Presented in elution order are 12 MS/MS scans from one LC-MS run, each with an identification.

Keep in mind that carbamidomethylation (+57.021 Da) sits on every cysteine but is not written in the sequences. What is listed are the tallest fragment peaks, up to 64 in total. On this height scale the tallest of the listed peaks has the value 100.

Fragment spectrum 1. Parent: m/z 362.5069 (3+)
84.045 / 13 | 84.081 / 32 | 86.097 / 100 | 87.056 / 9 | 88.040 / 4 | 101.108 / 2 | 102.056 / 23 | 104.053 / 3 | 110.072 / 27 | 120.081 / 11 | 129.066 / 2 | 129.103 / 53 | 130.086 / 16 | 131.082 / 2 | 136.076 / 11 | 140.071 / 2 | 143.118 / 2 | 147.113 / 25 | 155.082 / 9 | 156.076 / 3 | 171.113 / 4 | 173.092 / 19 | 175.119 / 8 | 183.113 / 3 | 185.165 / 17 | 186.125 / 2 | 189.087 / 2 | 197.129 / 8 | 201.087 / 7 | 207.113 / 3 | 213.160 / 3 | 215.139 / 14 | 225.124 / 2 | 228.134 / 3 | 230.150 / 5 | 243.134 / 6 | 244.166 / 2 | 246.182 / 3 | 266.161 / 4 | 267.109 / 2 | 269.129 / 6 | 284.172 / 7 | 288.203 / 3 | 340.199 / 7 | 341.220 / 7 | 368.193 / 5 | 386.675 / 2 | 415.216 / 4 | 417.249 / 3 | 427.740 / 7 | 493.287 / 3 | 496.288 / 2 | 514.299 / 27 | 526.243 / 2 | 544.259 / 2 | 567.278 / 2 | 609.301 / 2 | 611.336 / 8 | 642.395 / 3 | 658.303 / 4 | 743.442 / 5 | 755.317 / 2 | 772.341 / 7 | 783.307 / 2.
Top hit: AELNNEMHK
Confidence: 99%
Chemical formula: C44H72N14O16S; Precursor error: +1.6 ppm; Precursor neutral mass: 1084.499 Da; Order not shown by the fragments: A1-E2
Fragment matches: 84.045 = E-H2O immonium, 84.081 = K-NH3 immonium, 86.097 = L/I immonium, 87.056 = N immonium, 101.108 = K immonium, 102.056 = E immonium, 104.053 = M immonium, 110.072 = H immonium, 129.103 = y1-H2O, 130.086 = y1-NH3, 147.113 = y1, 173.092 = a2, 201.087 = b2, 266.161 = y2-H2O, 284.172 = y2, 386.675 = y6^2, 415.216 = y3, 526.243 = y4-H2O, 544.259 = y4, 658.303 = y5, 755.317 = y6-NH3, 772.341 = y6
Probably co-isolated: VLETKPGNVK (3+, m/z 362.22): 213.160 = b2, 246.182 = y2, 417.249 = y4, 514.299 = y5, 642.395 = y6, 743.442 = y7

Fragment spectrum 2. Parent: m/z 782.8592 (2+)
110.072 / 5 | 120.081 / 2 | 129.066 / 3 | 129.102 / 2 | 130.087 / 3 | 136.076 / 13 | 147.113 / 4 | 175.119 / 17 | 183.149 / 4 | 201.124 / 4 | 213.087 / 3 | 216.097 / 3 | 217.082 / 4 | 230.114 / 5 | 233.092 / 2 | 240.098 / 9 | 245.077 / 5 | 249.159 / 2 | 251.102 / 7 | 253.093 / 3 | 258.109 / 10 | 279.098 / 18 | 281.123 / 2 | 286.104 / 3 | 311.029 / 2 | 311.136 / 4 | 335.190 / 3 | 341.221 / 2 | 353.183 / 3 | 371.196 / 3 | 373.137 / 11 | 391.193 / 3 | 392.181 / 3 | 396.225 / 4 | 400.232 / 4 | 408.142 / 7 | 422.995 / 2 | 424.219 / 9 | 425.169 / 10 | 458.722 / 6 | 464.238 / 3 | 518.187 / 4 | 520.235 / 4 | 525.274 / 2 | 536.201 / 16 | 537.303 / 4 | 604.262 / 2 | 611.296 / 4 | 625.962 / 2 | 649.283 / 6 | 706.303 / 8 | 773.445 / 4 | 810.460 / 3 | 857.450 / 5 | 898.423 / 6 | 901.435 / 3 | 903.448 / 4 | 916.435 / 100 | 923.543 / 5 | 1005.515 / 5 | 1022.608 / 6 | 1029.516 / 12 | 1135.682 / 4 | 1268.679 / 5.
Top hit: YDEQIPIGEETDR
Confidence: 99%
Chemical formula: C66H101N17O27; Precursor error: -0.9 ppm; Precursor neutral mass: 1563.704 Da; Order not shown by the fragments: Y1-D2, P6-I7, T11-D12
Fragment matches: 136.076 = Y immonium, 175.119 = y1, 217.082 = internal TD, 230.114 = internal EQ-CO, 240.098 = internal EQ-H2O, 245.077 = internal DE, 251.102 = a2, 258.109 = internal EQ, 279.098 = b2, 373.137 = internal DEQ, 391.193 = y3, 408.142 = b3, 458.722 = y8^2, 518.187 = b4-H2O, 520.235 = y4, 536.201 = b4, 649.283 = b5, 706.303 = y6, 898.423 = b8-H2O, 916.435 = b8, 1029.516 = y9

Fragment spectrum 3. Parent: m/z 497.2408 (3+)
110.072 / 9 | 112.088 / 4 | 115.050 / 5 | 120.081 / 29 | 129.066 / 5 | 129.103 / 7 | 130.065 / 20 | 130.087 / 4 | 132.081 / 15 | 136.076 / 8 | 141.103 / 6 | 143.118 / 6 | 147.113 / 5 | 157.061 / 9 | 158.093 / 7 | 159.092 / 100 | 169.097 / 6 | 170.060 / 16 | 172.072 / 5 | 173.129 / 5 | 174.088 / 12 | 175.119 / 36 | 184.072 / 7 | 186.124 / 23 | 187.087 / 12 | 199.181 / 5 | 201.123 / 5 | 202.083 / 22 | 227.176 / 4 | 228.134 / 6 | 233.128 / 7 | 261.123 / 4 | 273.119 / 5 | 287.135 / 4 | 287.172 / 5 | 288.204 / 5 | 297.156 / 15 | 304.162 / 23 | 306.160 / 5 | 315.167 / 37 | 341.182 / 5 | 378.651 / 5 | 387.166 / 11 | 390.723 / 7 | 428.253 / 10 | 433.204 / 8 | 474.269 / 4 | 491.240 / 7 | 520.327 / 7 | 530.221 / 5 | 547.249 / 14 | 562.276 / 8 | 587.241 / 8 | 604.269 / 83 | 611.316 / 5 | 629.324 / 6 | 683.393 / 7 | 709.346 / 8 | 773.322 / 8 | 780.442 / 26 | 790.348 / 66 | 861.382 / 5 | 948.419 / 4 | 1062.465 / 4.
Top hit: NSLINSAWGNEER
Confidence: 99%
Chemical formula: C62H96N20O23; Precursor error: +3.3 ppm; Precursor neutral mass: 1488.701 Da; Order not shown by the fragments: N1-S2
Fragment matches: 112.088 = R-NH3 immonium, 158.093 = y1-NH3, 159.092 = W immonium, 172.072 = internal GN, 173.129 = internal SL-CO, 174.088 = a2, 175.119 = y1, 184.072 = b2-H2O, 199.181 = internal LI-CO, 201.123 = internal SL, 202.083 = b2, 227.176 = internal LI, 228.134 = internal IN, 273.119 = internal NSA, 287.135 = y2-NH3, 287.172 = a3, 297.156 = b3-H2O, 304.162 = y2, 315.167 = b3, 387.166 = y6-NH3^2, 428.253 = b4, 433.204 = y3, 491.240 = prec-H2O^3, 530.221 = y4-NH3, 547.249 = y4, 587.241 = y5-NH3, 604.269 = y5, 611.316 = b6-H2O, 629.324 = b6, 773.322 = y6-NH3, 790.348 = y6, 861.382 = y7, 948.419 = y8, 1062.465 = y9

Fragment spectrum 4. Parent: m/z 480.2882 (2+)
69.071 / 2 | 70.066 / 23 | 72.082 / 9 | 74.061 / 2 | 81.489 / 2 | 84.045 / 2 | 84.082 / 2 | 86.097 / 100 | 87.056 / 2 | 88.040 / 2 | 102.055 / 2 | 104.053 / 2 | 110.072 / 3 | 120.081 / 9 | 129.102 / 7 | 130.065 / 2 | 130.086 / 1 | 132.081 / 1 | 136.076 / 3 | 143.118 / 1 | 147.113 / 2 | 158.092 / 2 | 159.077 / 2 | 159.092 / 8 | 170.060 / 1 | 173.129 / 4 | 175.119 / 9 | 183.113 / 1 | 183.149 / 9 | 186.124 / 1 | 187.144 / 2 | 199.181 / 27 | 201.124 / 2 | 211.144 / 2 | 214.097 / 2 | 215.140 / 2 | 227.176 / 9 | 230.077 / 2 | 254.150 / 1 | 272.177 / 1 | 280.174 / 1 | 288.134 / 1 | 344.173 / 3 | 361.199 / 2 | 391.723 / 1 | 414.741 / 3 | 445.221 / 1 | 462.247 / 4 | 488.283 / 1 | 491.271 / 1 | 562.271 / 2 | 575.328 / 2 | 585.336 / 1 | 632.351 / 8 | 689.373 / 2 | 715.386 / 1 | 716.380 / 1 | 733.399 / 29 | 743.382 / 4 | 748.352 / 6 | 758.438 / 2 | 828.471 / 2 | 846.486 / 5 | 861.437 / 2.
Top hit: ILTGLTWR
Confidence: 99%
Chemical formula: C45H74N12O11; Precursor error: +1.9 ppm; Precursor neutral mass: 958.562 Da; Order not shown by the fragments: none
Fragment matches: 74.061 = T immonium, 86.097 = L/I immonium, 158.092 = y1-NH3, 159.077 = internal TG, 159.092 = W immonium, 175.119 = y1, 187.144 = internal LT-CO, 199.181 = a2, 215.140 = internal LT, 227.176 = b2, 288.134 = internal TW, 344.173 = y2-NH3, 361.199 = y2, 414.741 = y7-H2O^2, 445.221 = y3-NH3, 462.247 = y3, 575.328 = y4, 632.351 = y5, 715.386 = y6-H2O, 716.380 = y6-NH3, 733.399 = y6, 828.471 = y7-H2O, 846.486 = y7

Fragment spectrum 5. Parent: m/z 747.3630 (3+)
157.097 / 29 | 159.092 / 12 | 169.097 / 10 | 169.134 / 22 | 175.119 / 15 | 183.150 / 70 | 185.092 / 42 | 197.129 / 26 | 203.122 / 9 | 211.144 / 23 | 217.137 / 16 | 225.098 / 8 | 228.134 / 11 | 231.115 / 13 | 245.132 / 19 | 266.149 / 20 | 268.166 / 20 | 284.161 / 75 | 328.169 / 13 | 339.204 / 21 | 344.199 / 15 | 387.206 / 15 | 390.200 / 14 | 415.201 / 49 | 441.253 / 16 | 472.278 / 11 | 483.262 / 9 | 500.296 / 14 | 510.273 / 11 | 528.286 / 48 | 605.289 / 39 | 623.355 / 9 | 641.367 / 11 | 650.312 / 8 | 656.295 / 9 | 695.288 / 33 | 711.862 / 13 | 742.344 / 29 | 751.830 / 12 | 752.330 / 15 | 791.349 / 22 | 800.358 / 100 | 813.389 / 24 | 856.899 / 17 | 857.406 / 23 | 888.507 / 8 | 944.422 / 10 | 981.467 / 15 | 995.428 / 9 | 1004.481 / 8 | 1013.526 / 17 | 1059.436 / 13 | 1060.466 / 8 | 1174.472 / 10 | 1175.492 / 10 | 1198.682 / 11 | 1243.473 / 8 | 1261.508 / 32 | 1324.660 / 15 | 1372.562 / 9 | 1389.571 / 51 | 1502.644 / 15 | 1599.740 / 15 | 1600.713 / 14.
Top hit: SPVMLLPIGASDDMAHSQNEK
Confidence: 99%
Chemical formula: C94H154N26O33S2; Precursor error: +2.6 ppm; Precursor neutral mass: 2239.067 Da; Order not shown by the fragments: S1-P2, G9-A10, S17-Q18, N19-K21
Fragment matches: 157.097 = a2, 169.134 = internal PV-CO, 183.150 = internal LP-CO, 185.092 = b2, 197.129 = internal PV, 203.122 = internal VM-CO, 211.144 = internal LP, 217.137 = internal ML-CO, 225.098 = internal HS, 231.115 = internal VM, 245.132 = internal ML, 266.149 = b3-H2O, 268.166 = internal PIG, 284.161 = b3, 328.169 = internal PVM, 339.204 = internal PIGA, 344.199 = internal VML, 387.206 = a4, 390.200 = y3, 415.201 = b4, 441.253 = internal PVML, 510.273 = b5-H2O, 528.286 = b5, 605.289 = y5, 623.355 = b6-H2O, 641.367 = b6, 695.288 = y13^2, 742.344 = y6, 751.830 = y14^2, 752.330 = y14^2 13C, 791.349 = y15-H2O^2, 800.358 = y15^2, 813.389 = y7, 856.899 = y16^2, 857.406 = y16^2 13C, 944.422 = y8, 1174.472 = y10, 1261.508 = y11, 1372.562 = y13-NH3, 1389.571 = y13, 1502.644 = y14

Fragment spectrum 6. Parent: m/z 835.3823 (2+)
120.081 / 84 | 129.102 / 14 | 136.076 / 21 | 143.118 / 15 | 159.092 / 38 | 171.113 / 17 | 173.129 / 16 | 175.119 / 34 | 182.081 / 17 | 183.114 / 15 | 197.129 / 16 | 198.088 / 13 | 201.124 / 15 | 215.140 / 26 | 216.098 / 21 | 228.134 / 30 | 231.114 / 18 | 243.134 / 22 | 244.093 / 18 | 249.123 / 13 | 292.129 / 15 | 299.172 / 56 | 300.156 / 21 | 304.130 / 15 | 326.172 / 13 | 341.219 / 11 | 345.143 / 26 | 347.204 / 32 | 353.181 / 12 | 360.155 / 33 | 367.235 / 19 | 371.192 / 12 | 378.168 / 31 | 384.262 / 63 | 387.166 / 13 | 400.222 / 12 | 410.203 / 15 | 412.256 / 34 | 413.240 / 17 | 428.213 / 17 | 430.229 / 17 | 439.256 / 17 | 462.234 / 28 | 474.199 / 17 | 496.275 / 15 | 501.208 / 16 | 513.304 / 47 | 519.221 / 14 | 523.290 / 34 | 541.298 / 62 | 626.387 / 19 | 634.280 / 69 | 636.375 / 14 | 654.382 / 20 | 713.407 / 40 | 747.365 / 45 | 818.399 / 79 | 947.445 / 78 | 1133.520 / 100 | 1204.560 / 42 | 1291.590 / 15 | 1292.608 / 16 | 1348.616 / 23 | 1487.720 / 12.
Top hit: SSFGSAWEALGDDATR
Confidence: 99%
Chemical formula: C71H104N20O27; Precursor error: +7.2 ppm; Precursor neutral mass: 1668.750 Da; Order not shown by the fragments: S1-F3, G11-D12, A14-T15
Fragment matches: 120.081 = F immonium, 159.092 = W immonium, 175.119 = y1, 198.088 = internal GSA-H2O, 216.098 = internal GSA, 292.129 = internal SFG, 304.130 = b3-H2O, 347.204 = y3, 371.192 = internal EALG, 387.166 = internal AWE, 462.234 = y4, 474.199 = internal SAWE, 519.221 = b6-H2O, 634.280 = y6, 747.365 = y7, 818.399 = y8, 947.445 = y9, 1133.520 = y10, 1204.560 = y11, 1291.590 = y12, 1348.616 = y13

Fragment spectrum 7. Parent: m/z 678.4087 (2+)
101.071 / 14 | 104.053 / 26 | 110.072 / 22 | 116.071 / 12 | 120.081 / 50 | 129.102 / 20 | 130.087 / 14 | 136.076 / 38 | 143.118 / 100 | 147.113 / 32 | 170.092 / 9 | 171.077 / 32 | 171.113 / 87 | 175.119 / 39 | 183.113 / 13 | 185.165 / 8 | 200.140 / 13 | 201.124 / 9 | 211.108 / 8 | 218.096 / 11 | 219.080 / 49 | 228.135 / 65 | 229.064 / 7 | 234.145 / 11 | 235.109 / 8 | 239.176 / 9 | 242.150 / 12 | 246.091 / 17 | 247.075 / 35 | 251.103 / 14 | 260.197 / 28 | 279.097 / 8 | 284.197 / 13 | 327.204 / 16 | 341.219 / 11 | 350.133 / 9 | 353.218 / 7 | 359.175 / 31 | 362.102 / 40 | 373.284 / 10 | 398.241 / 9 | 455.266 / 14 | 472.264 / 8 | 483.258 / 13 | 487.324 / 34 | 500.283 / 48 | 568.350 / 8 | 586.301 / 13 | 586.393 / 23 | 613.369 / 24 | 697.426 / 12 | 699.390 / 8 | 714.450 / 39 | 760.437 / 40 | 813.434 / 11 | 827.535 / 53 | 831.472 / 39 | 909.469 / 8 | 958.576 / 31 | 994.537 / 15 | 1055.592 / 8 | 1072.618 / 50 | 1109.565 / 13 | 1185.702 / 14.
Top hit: AVINMLQVNILK
Confidence: 99%
Chemical formula: C61H110N16O16S; Precursor error: +1.6 ppm; Precursor neutral mass: 1354.803 Da; Order not shown by the fragments: A1-V2
Fragment matches: 101.071 = Q immonium, 104.053 = M immonium, 129.102 = y1-H2O, 130.087 = y1-NH3, 143.118 = a2, 147.113 = y1, 171.113 = b2, 260.197 = y2, 284.197 = b3, 327.204 = internal VIN, 341.219 = internal LQV, 359.175 = internal INM, 373.284 = y3, 398.241 = b4, 487.324 = y4, 586.393 = y5, 697.426 = y6-NH3, 714.450 = y6, 827.535 = y7, 958.576 = y8, 1055.592 = y9-NH3, 1072.618 = y9, 1185.702 = y10
Probably co-isolated: DMDYAFLPIDR (2+, m/z 678.32): 175.119 = y1, 247.075 = b2, 362.102 = b3, 500.283 = y4, 613.369 = y5, 760.437 = y6, 831.472 = y7, 994.537 = y8, 1109.565 = y9

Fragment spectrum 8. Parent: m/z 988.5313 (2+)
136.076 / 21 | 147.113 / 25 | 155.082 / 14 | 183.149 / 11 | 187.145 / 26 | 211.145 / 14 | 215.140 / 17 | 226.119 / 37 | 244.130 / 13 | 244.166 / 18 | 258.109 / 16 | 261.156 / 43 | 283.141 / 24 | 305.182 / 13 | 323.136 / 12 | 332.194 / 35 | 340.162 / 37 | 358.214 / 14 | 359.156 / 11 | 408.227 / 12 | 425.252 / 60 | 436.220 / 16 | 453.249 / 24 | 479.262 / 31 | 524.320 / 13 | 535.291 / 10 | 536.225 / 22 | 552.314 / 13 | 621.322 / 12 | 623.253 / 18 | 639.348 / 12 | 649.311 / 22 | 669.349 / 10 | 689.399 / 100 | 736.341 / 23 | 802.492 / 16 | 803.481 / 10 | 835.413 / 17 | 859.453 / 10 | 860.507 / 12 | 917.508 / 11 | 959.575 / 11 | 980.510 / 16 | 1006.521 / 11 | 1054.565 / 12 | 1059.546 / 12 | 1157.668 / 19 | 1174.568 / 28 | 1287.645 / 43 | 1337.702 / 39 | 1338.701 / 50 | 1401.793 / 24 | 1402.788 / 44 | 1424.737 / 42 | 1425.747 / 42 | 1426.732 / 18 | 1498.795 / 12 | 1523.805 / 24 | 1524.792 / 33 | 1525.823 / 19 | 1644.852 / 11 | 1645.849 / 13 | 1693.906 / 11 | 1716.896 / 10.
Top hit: GPQGIVSPWHDIPLFANK
Confidence: 90%
Chemical formula: C93H138N24O24; Precursor error: +8.3 ppm; Precursor neutral mass: 1975.048 Da; Order not shown by the fragments: G1-P2, P8-W9, P13-L14
Fragment matches: 147.113 = y1, 155.082 = b2, 183.149 = internal IP-CO, 211.145 = internal IP, 226.119 = internal PQ, 244.130 = y2-NH3, 261.156 = y2, 283.141 = b3, 323.136 = b4-NH3, 332.194 = y3, 340.162 = b4, 358.214 = internal PLF, 425.252 = a5, 436.220 = b5-NH3, 453.249 = b5, 479.262 = y4, 524.320 = a6, 535.291 = b6-NH3, 536.225 = internal PWHD, 552.314 = b6, 639.348 = b7, 649.311 = internal PWHDI, 669.349 = y11^2, 689.399 = y6, 917.508 = y8, 1054.565 = y9, 1059.546 = b10, 1174.568 = b11, 1287.645 = b12, 1337.702 = y11, 1338.701 = y11 13C, 1424.737 = y12, 1425.747 = y12 13C, 1523.805 = y13, 1644.852 = b15, 1645.849 = b15 13C, 1693.906 = y15

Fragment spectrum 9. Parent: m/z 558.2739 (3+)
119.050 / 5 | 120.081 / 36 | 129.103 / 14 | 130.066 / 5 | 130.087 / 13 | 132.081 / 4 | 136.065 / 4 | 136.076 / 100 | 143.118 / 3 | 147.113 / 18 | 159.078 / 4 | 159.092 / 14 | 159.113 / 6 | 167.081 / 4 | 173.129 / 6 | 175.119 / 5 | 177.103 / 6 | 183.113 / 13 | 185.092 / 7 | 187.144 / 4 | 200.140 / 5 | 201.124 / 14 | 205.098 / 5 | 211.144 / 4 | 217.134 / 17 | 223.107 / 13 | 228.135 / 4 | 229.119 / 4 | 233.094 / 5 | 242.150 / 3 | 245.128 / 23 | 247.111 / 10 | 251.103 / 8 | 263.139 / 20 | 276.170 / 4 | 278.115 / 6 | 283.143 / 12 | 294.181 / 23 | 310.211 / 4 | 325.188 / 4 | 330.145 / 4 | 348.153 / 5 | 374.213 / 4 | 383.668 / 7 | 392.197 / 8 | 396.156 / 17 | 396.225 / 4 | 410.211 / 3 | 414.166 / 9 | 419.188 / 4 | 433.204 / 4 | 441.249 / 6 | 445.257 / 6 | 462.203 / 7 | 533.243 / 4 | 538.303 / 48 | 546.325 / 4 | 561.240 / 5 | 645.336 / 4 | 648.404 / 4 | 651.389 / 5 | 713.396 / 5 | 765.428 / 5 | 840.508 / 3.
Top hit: YSYFPSYNIPFFK
Confidence: 99%
Chemical formula: C86H109N15O20; Precursor error: +1.5 ppm; Precursor neutral mass: 1671.800 Da; Order not shown by the fragments: Y1-S2, P5-Y7
Fragment matches: 120.081 = F immonium, 129.103 = y1-H2O, 130.087 = y1-NH3, 136.076 = Y immonium, 147.113 = y1, 167.081 = internal PS-H2O, 185.092 = internal PS, 200.140 = internal NI-CO, 211.144 = internal IP, 217.134 = internal FP-CO, 223.107 = a2, 228.135 = internal NI, 233.094 = b2-H2O, 245.128 = internal FP, 251.103 = b2, 276.170 = y2-H2O, 278.115 = internal YN, 294.181 = y2, 325.188 = internal NIP, 330.145 = internal PSY-H2O, 348.153 = internal PSY, 392.197 = internal PFF, 396.156 = b3-H2O, 414.166 = b3, 441.249 = y3, 533.243 = a4, 538.303 = y4, 561.240 = b4, 651.389 = y5, 765.428 = y6

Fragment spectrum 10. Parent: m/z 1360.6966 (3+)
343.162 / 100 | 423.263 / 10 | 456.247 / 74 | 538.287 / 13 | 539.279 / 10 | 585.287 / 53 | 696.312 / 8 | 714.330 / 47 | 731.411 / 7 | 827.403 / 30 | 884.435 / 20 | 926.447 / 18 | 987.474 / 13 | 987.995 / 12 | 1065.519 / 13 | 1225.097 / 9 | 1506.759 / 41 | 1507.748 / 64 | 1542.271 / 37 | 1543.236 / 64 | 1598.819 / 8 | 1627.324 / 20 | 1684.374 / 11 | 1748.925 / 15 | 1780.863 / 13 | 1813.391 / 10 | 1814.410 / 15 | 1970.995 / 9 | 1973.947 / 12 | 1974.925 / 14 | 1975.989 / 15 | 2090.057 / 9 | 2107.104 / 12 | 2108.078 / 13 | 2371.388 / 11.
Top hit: [+42.0106]-SAAALEEIGIAPLQENTSLRPPPLPATCVDVSSDDYIK
Confidence: 90%
Chemical formula: C178H287N45O62S; Precursor error: +6.6 ppm; Precursor neutral mass: 4079.068 Da; Order not shown by the fragments: P12-L19, P21-D30, S32-D34, Y36-K38
Fragment matches: 343.162 = b4, 423.263 = y3, 456.247 = b5, 538.287 = y4, 585.287 = b6, 696.312 = b7-H2O, 714.330 = b7, 827.403 = b8, 884.435 = b9, 926.447 = y8, 987.474 = y18^2, 1065.519 = y19^2, 1506.759 = y27^2, 1542.271 = y28^2, 1598.819 = y29^2, 1627.324 = b31^2, 1973.947 = y18, 1975.989 = y37^2, 2090.057 = b20-NH3, 2107.104 = b20

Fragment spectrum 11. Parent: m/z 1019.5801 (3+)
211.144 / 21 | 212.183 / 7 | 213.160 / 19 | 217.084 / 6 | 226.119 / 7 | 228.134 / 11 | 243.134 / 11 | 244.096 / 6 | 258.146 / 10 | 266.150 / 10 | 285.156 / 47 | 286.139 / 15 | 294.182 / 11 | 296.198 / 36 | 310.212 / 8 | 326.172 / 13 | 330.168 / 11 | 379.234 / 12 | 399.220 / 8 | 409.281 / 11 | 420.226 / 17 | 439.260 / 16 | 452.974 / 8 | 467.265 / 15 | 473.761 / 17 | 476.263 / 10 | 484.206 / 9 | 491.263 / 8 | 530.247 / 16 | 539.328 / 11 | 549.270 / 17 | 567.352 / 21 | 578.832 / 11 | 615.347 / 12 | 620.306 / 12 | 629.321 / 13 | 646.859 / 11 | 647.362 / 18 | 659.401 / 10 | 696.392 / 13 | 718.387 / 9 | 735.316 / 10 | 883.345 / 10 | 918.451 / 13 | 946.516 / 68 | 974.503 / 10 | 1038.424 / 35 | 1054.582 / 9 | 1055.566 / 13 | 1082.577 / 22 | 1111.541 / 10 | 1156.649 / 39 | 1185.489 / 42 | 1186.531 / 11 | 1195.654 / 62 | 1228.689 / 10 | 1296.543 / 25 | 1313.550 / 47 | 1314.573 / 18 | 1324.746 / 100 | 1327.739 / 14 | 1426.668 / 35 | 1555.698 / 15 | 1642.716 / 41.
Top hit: VATEEVKPVEIPVVLEPAPLPAINAWFK
Confidence: 90%
Chemical formula: C146H230N32O39; Precursor error: +6.1 ppm; Precursor neutral mass: 3055.718 Da; Order not shown by the fragments: V1-E5, K7-E10, V14-E16, P17-A18, P19-L20, P21-W26, F27-K28
Fragment matches: 266.150 = internal PAP, 294.182 = y2, 296.198 = internal PVV, 310.212 = internal IPV, 326.172 = internal PVE, 379.234 = internal PAPL, 409.281 = internal IPVV, 467.265 = internal PAINA, 473.761 = y8^2, 530.247 = b5, 578.832 = y10^2, 629.321 = b6, 646.859 = b12^2, 647.362 = b12^2 13C, 696.392 = b13^2, 718.387 = y13-H2O^2, 946.516 = y8, 1054.582 = a10, 1082.577 = b10, 1156.649 = y10, 1195.654 = b11, 1324.746 = y12

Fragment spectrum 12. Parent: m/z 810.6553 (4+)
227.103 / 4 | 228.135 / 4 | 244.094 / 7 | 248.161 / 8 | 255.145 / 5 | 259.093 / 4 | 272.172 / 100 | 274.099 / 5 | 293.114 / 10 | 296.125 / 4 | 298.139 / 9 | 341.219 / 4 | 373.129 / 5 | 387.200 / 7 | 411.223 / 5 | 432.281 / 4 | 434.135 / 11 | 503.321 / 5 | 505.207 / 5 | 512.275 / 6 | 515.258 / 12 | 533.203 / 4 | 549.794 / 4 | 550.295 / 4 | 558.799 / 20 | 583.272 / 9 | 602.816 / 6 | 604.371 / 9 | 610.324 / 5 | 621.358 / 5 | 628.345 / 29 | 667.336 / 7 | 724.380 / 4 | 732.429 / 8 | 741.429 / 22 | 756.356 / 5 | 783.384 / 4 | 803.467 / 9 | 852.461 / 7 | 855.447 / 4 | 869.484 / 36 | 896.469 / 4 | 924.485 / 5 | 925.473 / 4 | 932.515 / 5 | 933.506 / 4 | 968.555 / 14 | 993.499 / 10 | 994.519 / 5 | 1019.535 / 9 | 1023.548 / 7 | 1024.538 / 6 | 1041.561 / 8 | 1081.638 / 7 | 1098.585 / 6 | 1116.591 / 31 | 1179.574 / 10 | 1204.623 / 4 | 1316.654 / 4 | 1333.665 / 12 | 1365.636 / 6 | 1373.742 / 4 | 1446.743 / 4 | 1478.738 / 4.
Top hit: GGEEPLPEAIWWLLCTGDVPSEAQTAAITK
Confidence: 99%
Chemical formula: C145H223N35O47S; Precursor error: +2.0 ppm; Precursor neutral mass: 3238.592 Da; Order not shown by the fragments: G1-E3, P5-L6, P7-I10, L14-V19, A27-I28, T29-K30
Fragment matches: 244.094 = b3, 248.161 = y2, 298.139 = internal PEA, 373.129 = b4, 411.223 = internal LPEA, 432.281 = y4, 434.135 = internal CTGD, 503.321 = y5, 549.794 = y11-H2O^2, 550.295 = y11-NH3^2, 558.799 = y11^2, 583.272 = b6, 604.371 = y6, 732.429 = y7, 783.384 = internal PEAIWW, 803.467 = y8, 932.515 = y9, 993.499 = b10, 1019.535 = y10, 1098.585 = y11-H2O, 1116.591 = y11, 1179.574 = b11, 1365.636 = b12, 1478.738 = b13

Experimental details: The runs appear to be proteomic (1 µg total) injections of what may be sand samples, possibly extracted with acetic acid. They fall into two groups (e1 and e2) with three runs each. enzyme=trypsin. Precursors were fragmented using HCD.